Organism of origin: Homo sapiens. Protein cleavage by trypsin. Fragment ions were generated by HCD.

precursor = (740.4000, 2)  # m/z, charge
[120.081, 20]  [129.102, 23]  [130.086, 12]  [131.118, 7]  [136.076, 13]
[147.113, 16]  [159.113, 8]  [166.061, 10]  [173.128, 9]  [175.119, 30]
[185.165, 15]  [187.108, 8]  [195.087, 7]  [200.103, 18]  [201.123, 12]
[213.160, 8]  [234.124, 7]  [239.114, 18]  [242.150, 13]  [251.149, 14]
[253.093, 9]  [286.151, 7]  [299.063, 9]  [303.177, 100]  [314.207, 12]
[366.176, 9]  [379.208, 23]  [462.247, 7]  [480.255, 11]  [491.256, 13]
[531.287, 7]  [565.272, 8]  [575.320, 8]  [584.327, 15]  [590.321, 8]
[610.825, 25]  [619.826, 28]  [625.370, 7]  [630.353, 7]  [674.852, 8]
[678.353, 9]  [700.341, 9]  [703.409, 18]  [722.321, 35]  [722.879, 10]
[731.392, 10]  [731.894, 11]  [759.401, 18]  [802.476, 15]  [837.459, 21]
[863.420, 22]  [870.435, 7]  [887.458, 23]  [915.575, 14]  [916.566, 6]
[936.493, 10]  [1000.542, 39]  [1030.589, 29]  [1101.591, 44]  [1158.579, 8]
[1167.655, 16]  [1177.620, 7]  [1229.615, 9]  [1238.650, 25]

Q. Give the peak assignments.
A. {"y1 +R": 175.119, "y2 +Q": 303.177, "y4 +LD": 531.287, "y5 +V": 630.353, "y6 +Q[Deamidated]": 759.401, "y7 +Q": 887.458, "y8 +L": 1000.542, "y9 +T": 1101.591, "y10 +H": 1238.650, "y10^2+": 619.826, "b2 +LQ": 242.150, "b3 +H": 379.208, "b4 +T": 480.255, "b10": 1177.620, "y2-17": 286.151, "y7-17": 870.435, "y10-18^2+": 610.825, "y11-18^2+": 674.852, "b4-18": 462.247, "prec-18^2+": 731.392, "internal VL-28": 185.165, "internal VL": 213.160, "internal HT": 239.114, "prec-18^2+ iso1": 731.894}

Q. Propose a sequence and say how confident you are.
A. LQHTLQQ[Deamidated]VLDQR
How sure: very high, 98%
Other possibilities: -